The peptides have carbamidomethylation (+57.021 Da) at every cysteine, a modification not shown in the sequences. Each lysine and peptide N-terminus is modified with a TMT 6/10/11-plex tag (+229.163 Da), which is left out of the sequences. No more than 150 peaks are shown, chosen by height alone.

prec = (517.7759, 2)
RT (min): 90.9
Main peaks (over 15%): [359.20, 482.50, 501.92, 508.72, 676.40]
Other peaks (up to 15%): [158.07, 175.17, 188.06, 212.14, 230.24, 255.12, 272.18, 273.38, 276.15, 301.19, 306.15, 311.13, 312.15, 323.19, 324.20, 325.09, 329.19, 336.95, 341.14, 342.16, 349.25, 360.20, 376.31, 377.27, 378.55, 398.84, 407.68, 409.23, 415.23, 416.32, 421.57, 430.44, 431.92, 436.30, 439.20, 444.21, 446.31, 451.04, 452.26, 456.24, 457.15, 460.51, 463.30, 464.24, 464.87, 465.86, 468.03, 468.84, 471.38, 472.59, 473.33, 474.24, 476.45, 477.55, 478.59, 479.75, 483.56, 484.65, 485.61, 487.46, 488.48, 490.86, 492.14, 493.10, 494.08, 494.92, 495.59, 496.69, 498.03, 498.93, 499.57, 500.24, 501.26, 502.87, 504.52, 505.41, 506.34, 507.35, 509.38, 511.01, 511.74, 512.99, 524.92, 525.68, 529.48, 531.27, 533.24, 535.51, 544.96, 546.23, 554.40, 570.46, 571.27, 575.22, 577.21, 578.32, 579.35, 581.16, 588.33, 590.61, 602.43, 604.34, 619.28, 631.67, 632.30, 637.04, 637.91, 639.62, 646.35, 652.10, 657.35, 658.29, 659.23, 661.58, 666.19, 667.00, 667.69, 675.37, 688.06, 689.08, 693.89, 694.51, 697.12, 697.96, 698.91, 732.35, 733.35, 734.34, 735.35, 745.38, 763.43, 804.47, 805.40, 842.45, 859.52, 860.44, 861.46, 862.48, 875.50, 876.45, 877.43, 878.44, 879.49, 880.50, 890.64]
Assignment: FSPDSPR
Certainty: probable
Mods: only the fixed ones | Molecular formula: C43[13C]4H72N11[15N]O14 | Monoisotopic mass: 1033.5395 Da | Precursor mass error: -2.2 ppm | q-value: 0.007 | Precursor neutral mass: 1033.537 Da | Residues the ladder does not order: P3-D4
What each peak is: y1 175.17, y2-NH3 255.12, y3-H2O 341.14, y3 359.20, y3 iso1 360.20, b1 377.27, b2 464.24, prec-H2O++ 508.72, y5 571.27, b4 676.40, b5 763.43, b6 860.44, b6 iso1 861.46

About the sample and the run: The sample was prepared from Rattus norvegicus. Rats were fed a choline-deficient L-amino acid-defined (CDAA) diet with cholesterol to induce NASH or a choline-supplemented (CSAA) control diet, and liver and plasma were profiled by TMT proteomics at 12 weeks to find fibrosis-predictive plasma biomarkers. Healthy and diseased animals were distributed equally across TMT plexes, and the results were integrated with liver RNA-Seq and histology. Sample details: strain: Han Wistar (RjHan:WI); time: 12 weeks on diet; diet: CDAA and CSAA animals mixed in one TMT plex. Protease used: trypsin. How were the spectra acquired? On Orbitrap Fusion Lumos, using CID. Low-resolution MS/MS; allow 0.5 m/z on fragment masses.